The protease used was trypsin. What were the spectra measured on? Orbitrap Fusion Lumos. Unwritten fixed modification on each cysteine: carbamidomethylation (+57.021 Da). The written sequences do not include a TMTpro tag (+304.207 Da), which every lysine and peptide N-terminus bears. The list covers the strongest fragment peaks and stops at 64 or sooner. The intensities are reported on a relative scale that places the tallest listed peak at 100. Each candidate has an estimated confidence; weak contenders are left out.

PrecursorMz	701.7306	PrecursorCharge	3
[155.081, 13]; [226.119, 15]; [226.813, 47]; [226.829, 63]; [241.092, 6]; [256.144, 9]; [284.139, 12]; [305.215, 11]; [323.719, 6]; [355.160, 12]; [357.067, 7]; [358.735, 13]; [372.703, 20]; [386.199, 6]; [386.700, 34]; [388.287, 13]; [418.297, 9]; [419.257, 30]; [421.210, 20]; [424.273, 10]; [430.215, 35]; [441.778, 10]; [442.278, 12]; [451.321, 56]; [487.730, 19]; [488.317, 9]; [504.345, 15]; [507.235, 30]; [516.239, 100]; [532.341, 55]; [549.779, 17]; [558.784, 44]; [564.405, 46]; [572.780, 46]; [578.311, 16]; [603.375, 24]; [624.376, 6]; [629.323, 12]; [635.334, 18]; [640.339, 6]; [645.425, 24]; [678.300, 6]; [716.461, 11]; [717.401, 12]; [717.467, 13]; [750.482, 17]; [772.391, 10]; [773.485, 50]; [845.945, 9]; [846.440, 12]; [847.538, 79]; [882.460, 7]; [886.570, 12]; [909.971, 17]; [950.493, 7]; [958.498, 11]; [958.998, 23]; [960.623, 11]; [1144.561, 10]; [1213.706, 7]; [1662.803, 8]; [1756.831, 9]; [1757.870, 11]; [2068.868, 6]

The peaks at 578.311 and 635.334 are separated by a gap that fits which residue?
The gap is 57.023, which matches glycine (G), residue mass 57.021.

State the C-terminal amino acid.
Lysine, K.

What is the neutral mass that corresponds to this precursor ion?
2102.170 Da, from (m/z − 1.00728) × 3.

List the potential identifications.
GTN[Deamidated]GHSNGIIPWLK
Assignment confidence: 0.95

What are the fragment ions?
305.22	intact tag
386.70	b5^2
421.21	b6-H2O^2
424.27	y4^2
430.22	b6^2
451.32	y1
507.24	b8-NH3^2
564.41	y2
578.31	b3
635.33	b4
750.48	y3
772.39	b5
847.54	y4
960.62	y5

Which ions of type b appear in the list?
b3, b4, b5 and b6.